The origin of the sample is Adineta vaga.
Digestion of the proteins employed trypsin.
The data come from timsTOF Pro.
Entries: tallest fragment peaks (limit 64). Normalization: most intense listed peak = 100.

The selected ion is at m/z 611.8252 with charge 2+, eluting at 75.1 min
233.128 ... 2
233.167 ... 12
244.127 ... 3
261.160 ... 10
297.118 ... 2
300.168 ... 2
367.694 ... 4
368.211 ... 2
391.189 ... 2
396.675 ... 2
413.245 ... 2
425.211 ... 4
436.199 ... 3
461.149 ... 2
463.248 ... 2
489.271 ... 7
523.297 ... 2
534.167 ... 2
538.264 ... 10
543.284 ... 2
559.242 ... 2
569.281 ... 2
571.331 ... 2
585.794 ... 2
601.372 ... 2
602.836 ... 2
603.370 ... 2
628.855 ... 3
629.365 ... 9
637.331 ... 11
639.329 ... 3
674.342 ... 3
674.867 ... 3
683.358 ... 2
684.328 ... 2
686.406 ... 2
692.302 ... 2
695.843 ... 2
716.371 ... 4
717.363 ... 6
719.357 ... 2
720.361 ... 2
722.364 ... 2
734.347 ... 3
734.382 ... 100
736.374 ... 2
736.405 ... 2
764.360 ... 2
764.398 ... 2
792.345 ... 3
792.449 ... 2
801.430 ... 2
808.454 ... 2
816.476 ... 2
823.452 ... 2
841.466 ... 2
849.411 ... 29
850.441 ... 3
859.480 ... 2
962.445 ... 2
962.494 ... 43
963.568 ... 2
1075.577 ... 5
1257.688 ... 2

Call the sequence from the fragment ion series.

A precursor at m/z 611.8252 with charge 2+ means a neutral mass of 1221.636 Da.

y series, C-terminal residue first, counted from water plus a proton (19.018):
y 391.189: +372.171 = tentatively W + W
y 538.264: +147.075 = F
y 637.331: +99.067 = V
y 734.382: +97.051 = P
y 849.411: +115.029 = D
y 962.494: +113.083 = L/I
y 1075.577: +113.083 = L/I
Between the last y ion and the whole peptide (MH+): 147.07 = F

b series, read from the N-terminus, beginning at a proton (1.007):
b2 261.160: +260.153 = tentatively F + L/I, order unknown
b4 489.271: +228.111 = tentatively D + L/I, or E + V, or M + P, order unknown

Partial sequence: FLLDPVF{372.171}. L stands for leucine or isoleucine, which have the same mass.

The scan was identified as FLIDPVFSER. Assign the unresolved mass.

Gap 372.171 -> SER (372.176)
The whole peptide comes to 1221.639 Da, against 1221.636 measured.

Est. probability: 99%
Ion assignments:
* 233.167 = a2+
* 261.160 = b2+
* 367.694 = y6++
* 391.189 = y3+
* 425.211 = y7++
* 489.271 = b4+
* 538.264 = y4+
* 637.331 = y5+
* 716.371 = y6-H2O+
* 717.363 = y6-NH3+
* 734.382 = y6+
* 849.411 = y7+
* 962.494 = y8+
* 1075.577 = y9+